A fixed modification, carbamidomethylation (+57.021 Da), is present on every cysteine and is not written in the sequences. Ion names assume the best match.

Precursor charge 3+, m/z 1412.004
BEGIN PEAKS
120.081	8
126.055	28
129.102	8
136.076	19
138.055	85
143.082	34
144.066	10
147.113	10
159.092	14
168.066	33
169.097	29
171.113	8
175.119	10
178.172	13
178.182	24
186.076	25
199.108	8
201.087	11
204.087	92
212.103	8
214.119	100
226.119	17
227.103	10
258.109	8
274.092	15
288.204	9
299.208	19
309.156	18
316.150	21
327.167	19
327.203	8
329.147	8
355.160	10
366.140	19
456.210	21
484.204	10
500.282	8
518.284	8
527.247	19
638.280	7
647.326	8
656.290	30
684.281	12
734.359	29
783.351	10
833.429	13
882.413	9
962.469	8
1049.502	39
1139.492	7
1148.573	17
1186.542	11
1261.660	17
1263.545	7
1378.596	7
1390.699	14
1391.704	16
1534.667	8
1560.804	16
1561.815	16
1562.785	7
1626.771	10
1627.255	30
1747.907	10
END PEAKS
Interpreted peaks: 147.113: y1 +K; 518.284: y4 +EEL; 647.326: y5 +E; 734.359: y6 +S; 833.429: y7 +V; 962.469: y8 +E; 1049.502: y9 +S; 1148.573: y10 +V; 1261.660: y11 +L; 1390.699: y12 +E; 1560.804: y14 +GI; 1626.771: y28++; 143.082: b2 +AA; 214.119: b3 +A; 327.203: b4 +L; 129.102: y1-H2O; 299.208: a4; 309.156: internal-PTQ-H2O; 316.150: internal-VSE; 327.167: internal-PTQ; 329.147: internal-QEA; 355.160: internal-EPQ; 456.210: internal-PTQE; 484.204: internal-EPQE; 527.247: internal-PTQEA; 656.290: internal-PTQEAE; 684.281: internal-PQEEAE; 159.092: W immonium; 1391.704: y12 M+1; 1561.815: y14 M+1
What it could be:
#1 AAALPTQEAEPQEEAEVVHEDNEWGIELVSEVSEEELK: strong
Formula: C182H281N45O71 | Explained intensity: 48% | Cleavages seen: 15 of 37 | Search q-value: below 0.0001 | Source protein: Ubiquitin-like modifier-activating enzyme 5 (Uba5, Q8VE47) | Location: 317-354 | Measured neutral mass: 4232.990 Da | Order not fixed by the main ion series: P5-E10, P11-W24, G25-I26, E35-L37

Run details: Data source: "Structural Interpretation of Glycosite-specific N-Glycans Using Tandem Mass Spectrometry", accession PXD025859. Recorded for this sample: organism: Mus musculus; material: brain; treatment: untreated; extract: MAX glycopeptide enrichment. Peptides were generated by digestion with trypsin. Precursors were fragmented using HCD; instrument: Orbitrap Fusion Lumos.